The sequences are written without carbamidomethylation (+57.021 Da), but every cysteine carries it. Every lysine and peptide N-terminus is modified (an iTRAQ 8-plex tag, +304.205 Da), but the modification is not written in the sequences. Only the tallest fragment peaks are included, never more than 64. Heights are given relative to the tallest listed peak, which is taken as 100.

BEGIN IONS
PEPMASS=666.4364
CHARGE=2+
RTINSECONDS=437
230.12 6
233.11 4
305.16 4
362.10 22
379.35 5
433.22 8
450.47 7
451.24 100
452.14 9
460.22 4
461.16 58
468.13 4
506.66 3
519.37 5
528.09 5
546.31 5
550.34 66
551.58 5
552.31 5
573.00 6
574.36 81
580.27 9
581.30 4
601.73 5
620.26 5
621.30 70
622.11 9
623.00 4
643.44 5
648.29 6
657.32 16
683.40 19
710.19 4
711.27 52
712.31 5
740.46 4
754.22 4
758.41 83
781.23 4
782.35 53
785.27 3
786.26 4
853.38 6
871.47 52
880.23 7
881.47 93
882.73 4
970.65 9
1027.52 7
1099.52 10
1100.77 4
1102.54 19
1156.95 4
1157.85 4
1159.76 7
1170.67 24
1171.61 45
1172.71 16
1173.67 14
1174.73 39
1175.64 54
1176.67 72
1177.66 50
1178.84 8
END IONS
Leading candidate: GVLHAVK, 99%
Theoretical neutral mass: 1330.8546 Da | Precursor error: +2.7 ppm | Share of listed intensity explained: 61% | Backbone bonds with an ion: 6 of 6 | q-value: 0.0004 | Protein match: Enolase 1 (ENO1, P00924) | Protein positions: 61-67 | Protein's organism: Saccharomyces cerevisiae | Residues the ladder does not order: none
Fragment ions:
362.10,b1
451.24,y1
452.14,y1 isotope
461.16,b2
546.31,a3
550.34,y2
574.36,b3
621.30,y3
622.11,y3 isotope
657.32,p-H2O 2+
683.40,a4
711.27,b4
712.31,b4 isotope
758.41,y4
782.35,b5
871.47,y5
881.47,b6
970.65,y6

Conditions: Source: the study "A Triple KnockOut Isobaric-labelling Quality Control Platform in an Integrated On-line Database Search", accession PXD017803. Sample species: Saccharomyces cerevisiae. The study presents a quality control platform for isobaric-tag (TMTpro) quantification built on a Triple Knock-Out yeast digest standard, in which knockout channels reveal ratio compression from ion interference. Labelled standard digests are acquired with different acquisition methods to compare interference and instrument performance. Proteins were cut into peptides with trypsin. Tandem mass spectra were obtained by CID. MS2 resolution: low (0.5 m/z tolerance).